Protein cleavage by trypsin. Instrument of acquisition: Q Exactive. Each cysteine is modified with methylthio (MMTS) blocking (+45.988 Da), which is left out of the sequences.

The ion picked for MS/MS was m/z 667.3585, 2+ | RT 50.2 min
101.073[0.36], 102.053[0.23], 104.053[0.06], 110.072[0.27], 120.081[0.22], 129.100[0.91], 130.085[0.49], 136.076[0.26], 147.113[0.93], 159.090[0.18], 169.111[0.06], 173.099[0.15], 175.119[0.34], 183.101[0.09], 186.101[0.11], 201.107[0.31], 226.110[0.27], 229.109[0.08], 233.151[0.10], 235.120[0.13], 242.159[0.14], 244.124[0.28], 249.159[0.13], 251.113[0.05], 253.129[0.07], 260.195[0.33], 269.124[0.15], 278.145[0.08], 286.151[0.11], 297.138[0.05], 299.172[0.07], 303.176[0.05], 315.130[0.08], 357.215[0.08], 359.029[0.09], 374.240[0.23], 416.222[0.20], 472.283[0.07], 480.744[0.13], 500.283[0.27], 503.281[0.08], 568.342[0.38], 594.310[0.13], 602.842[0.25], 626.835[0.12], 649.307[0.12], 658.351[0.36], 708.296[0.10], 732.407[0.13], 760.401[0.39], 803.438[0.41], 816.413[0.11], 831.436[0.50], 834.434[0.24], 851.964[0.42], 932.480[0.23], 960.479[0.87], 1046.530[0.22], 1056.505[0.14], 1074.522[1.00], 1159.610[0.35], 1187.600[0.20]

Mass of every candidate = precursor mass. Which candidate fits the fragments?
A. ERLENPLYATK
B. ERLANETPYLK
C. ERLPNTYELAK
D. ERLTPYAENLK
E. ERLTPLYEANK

The answer is D. b and y ions matched to peaks: 5 for A, 7 for B, 5 for C, 17 for D and 8 for E.

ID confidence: near certain, 99%
Identified fragments:
| m/z | ion |
|---|---|
| 102.053 | a1 |
| 130.085 | y1-17 |
| 136.076 | Imm-Y |
| 147.113 | y1 |
| 260.195 | y2 |
| 269.124 | b2-17 |
| 286.151 | b2 |
| 299.172 | b5^2 |
| 315.130 | internal AEN |
| 357.215 | y3-17 |
| 374.240 | y3 |
| 416.222 | b7^2 |
| 480.744 | b8^2 |
| 500.283 | b4 |
| 503.281 | y4 |
| 594.310 | b10^2 |
| 602.842 | y10^2 |
| 658.351 | parent-18^2 |
| 732.407 | a6 |
| 760.401 | b6 |
| 803.438 | a7 |
| 831.436 | b7 |
| 834.434 | y7 |
| 932.480 | a8 |
| 960.479 | b8 |
| 1046.530 | a9 |
| 1056.505 | b9-18 |
| 1074.522 | b9 |
| 1159.610 | a10 |
| 1187.600 | b10 |